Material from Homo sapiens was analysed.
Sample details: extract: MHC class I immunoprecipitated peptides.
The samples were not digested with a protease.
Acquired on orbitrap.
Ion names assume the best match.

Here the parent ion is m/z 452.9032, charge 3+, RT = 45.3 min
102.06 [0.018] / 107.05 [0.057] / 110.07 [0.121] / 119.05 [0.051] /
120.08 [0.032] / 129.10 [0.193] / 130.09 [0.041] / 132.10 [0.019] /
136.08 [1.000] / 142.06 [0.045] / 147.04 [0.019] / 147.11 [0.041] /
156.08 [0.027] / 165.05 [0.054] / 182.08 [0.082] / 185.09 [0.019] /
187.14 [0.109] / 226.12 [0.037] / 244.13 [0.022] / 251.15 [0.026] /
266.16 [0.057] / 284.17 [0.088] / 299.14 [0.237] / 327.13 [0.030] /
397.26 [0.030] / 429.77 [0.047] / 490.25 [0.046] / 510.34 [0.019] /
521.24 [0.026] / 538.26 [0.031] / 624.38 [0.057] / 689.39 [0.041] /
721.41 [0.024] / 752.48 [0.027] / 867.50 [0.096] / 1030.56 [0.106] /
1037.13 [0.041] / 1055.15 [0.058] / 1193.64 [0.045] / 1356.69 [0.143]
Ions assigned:
147.11,y1
284.17,y2
397.26,y3
510.34,y4
624.38,y5
752.48,y6
867.50,y7
1030.56,y8
1193.64,y9
327.13,b2
129.10,y1-H2O
130.09,y1-NH3
266.16,y2-H2O
299.14,a2
1356.69,precursor
244.13,int. DK
251.15,int. IH
110.07,Imm-H
136.08,Imm-Y
Suggested sequence: YYYDKNIIHK
Confidence in the match: confident
PTMs: none; Calculated monoisotopic mass: 1355.6874 Da; Precursor mass error: +0.3 ppm; Share of listed intensity explained: 73%; Backbone bonds with an ion: 9 of 9; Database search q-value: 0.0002; Neutral mass: 1355.688 Da; Residues the ladder does not order: none